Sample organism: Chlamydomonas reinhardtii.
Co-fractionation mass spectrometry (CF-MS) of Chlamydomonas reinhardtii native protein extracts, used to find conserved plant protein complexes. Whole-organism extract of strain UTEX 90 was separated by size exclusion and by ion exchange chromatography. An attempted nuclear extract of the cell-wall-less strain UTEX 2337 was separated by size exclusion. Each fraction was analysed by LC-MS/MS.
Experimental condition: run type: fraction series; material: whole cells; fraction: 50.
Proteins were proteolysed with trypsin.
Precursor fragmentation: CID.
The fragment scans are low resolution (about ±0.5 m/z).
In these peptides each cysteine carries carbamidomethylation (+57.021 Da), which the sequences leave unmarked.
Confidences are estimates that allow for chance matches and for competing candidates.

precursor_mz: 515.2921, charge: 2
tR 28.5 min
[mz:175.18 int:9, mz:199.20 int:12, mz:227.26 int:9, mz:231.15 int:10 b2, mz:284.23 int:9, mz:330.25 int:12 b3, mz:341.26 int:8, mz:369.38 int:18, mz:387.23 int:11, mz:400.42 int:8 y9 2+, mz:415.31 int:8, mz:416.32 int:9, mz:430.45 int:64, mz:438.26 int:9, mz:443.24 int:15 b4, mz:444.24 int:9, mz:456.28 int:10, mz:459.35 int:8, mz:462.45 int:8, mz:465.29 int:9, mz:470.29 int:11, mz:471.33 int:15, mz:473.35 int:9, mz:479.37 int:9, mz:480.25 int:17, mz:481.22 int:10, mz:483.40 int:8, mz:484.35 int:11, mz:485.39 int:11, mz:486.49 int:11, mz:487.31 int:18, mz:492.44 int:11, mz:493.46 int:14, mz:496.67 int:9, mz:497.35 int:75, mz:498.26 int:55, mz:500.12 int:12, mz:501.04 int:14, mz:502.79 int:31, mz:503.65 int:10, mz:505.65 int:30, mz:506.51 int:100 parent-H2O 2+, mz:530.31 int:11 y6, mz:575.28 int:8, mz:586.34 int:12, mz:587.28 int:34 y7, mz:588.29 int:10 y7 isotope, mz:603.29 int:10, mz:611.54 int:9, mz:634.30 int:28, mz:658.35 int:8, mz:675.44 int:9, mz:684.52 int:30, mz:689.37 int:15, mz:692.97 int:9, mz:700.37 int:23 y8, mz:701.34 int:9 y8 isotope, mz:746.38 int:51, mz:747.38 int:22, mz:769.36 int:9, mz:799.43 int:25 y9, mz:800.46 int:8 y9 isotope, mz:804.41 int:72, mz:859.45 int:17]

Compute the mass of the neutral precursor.
Computed: 1028.570 Da. Method: (m/z − 1.00728) × 2.

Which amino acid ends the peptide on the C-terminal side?
Lysine (K).

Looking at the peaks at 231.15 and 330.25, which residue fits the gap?
The gap is 99.10, which matches valine (V), residue mass 99.07.

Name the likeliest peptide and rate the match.
VMVLGPAASGK 0.98

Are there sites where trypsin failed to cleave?
None were missed.

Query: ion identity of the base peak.
m/z 506.51 is parent-H2O 2+: the whole peptide after loss of water.

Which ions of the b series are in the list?
b2, b3 and b4.

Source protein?
adenylate kinase (CHLRE_12g519950v5, A0A2K3D425), residues 1241 to 1251.